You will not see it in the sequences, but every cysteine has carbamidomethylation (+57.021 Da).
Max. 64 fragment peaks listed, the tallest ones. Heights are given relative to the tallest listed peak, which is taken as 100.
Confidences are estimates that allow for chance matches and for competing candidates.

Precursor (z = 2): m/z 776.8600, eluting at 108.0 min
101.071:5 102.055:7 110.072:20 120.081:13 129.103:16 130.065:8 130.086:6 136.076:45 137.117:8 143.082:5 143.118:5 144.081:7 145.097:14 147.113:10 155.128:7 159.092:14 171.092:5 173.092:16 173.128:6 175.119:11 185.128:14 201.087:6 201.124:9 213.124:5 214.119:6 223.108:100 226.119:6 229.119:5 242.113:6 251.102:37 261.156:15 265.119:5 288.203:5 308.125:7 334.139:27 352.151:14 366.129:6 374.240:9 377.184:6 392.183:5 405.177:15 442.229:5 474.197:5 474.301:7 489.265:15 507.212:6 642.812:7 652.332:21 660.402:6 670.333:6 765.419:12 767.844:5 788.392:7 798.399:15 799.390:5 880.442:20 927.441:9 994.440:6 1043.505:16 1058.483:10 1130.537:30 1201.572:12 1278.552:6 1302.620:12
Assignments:
147.113 → y1 +K
261.156 → y2 +N
374.240 → y3 +L
489.265 → y4 +D
652.332 → y5 +Y
765.419 → y6 +I
880.442 → y7 +D
1043.505 → y8 +Y
1130.537 → y9 +S
1201.572 → y10 +A
1302.620 → y11 +T
251.102 → b2 +SY
352.151 → b3 +T
129.103 → y1-H2O
130.086 → y1-NH3
642.812 → y11-H2O++
334.139 → b3-H2O
405.177 → b4-H2O
223.108 → a2
145.097 → int. TA-CO
173.092 → int. TA
201.124 → int. DI-CO
229.119 → int. DI
265.119 → int. YT
366.129 → int. SYD
392.183 → int. YDI
507.212 → int. DIYD
136.076 → imm. Y
Candidate peptides:
* SYTASYDIYDLNK | 99%
PTMs: none
Chemical formula: C70H101N15O25
Monoisotopic mass: 1551.7093 Da
Precursor error: -2.5 ppm
Explained intensity: 65%
Bonds covered: 11 of 12
Organism: Homo sapiens
Neutral mass: 1551.705 Da
Order not shown by the fragments: S1-Y2

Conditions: Sample source (organism): Homo sapiens. Sample conditions: material: prostate tissue, formalin-fixed paraffin-embedded; method: Super-SILAC spike-in standard, SAX fractionation, Q Exactive; extract: whole cell protein extract, FASP digest. Frag. method: HCD.